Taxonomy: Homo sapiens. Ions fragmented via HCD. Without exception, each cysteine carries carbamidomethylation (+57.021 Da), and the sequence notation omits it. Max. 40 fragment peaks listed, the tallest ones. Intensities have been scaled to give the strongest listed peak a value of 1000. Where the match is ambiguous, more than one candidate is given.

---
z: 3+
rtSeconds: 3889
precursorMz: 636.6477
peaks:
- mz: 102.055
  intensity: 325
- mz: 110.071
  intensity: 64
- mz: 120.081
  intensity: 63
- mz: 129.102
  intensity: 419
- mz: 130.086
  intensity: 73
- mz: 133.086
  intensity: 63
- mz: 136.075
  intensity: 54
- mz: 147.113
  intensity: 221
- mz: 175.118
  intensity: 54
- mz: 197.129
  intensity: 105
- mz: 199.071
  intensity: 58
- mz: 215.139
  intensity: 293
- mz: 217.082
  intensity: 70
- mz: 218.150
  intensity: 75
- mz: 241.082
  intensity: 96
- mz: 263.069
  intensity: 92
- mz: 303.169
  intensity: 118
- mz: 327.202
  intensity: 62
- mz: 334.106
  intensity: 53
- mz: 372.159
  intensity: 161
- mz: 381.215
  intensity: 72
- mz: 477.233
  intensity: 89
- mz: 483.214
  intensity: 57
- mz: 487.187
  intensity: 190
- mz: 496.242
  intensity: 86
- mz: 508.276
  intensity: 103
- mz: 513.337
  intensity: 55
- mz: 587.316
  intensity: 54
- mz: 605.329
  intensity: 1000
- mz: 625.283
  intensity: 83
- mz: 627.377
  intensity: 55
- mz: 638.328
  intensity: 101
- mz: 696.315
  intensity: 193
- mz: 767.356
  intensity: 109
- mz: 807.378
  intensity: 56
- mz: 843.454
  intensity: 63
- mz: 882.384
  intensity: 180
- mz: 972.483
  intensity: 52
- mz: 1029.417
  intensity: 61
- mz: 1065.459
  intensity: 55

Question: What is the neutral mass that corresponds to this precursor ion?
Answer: Take the m/z, subtract 1.00728, multiply what remains by 3, and you get 1906.921 Da.

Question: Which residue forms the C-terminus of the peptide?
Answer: Lysine, K.

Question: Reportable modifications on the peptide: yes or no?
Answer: No, nothing to report.

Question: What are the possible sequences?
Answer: KVATLNSEEESDPPTYK (confidence 0.99)

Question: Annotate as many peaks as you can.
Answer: 147.113 = y1, 508.276 = y4, 605.329 = y5, 303.169 = y5^2+, 807.378 = y7, 1065.459 = y9, 513.337 = b5, 627.377 = b6, 843.454 = b8, 972.483 = b9, 129.102 = y1-18, 130.086 = y1-17, 587.316 = y5-18, 102.055 = imm E, 136.075 = imm Y

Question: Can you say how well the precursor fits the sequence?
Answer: m/z (calc) = 636.6459; error = +2.8 ppm.

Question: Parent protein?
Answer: Vigilin (HDLBP, Q00341), residues 25 to 41.

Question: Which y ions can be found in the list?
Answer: y1, y4, y5, y7 and y9.

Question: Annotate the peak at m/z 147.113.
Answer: You are looking at y1 at m/z 147.113, which corresponds to the last residue (K), charge 1+.